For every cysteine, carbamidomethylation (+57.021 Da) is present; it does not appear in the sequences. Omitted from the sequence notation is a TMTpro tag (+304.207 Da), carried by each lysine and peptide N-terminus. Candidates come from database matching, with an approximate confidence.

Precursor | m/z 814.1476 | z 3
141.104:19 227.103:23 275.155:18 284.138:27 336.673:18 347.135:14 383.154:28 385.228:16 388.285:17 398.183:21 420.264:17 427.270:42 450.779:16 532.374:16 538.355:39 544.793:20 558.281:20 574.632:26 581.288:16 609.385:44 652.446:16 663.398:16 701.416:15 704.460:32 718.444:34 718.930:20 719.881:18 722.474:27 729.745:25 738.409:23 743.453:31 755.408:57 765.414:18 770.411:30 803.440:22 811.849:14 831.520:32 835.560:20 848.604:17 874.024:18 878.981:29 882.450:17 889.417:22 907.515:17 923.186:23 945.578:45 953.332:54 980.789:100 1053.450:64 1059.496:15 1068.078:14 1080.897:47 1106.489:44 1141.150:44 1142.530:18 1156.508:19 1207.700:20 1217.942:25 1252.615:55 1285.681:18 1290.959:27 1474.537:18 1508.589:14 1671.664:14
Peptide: TLAQLNPESSLFIIASK
Posterior probability: 90%
Mods: only the fixed ones | Chemical formula: C99[13C]14H188N22[15N]4O32 | Theoretical neutral mass: 2439.4234 Da | Mass error: -1.0 ppm | Bond coverage: 7 of 16 | Organism: Homo sapiens | Observed mass: 2439.421 Da
What each peak is: 538.36 y2, 609.39 y3, 701.42 b4-NH3, 704.46 y4-H2O, 718.44 b4, 722.47 y4, 831.52 b5, 835.56 y5, 945.58 b6

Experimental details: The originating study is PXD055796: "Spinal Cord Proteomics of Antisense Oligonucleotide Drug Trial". The sample was sourced from Homo sapiens. Proteolysis: trypsin. Spectra were recorded on Orbitrap Astral using HCD fragmentation.